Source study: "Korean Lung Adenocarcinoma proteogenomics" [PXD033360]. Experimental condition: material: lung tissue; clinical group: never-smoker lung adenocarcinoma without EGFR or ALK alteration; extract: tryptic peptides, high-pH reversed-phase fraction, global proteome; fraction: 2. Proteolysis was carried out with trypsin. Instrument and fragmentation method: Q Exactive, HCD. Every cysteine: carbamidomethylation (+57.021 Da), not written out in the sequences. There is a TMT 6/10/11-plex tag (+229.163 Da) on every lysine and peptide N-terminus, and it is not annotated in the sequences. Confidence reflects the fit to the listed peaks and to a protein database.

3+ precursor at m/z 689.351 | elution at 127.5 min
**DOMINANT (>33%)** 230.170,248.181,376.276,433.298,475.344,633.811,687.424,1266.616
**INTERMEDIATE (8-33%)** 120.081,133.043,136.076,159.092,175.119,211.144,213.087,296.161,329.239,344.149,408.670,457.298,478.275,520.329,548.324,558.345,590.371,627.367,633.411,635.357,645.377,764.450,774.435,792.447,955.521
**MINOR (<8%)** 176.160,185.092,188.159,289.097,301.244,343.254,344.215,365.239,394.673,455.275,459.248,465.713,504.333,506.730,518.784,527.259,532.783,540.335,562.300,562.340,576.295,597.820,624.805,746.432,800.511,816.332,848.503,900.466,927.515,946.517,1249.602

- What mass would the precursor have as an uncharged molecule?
  2065.031 Da, from (m/z − 1.00728) × 3.

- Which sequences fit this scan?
  VGATSFYSTCQSN(deam)GK
Certainty: strong
Close rivals: none close

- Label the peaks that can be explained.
  120.081: Imm-F, 133.043: Imm-C(cam), 136.076: Imm-Y, 230.170: intact tag, 301.244: a(1), 329.239: b(1), 376.276: y(1), 433.298: y(2), 457.298: b(3), 540.335: b(4)-H2O, 548.324: y(3), 558.345: b(4), 627.367: b(5)-H2O, 635.357: y(4), 645.377: b(5), 764.450: a(6), 774.435: b(6)-H2O, 792.447: b(6)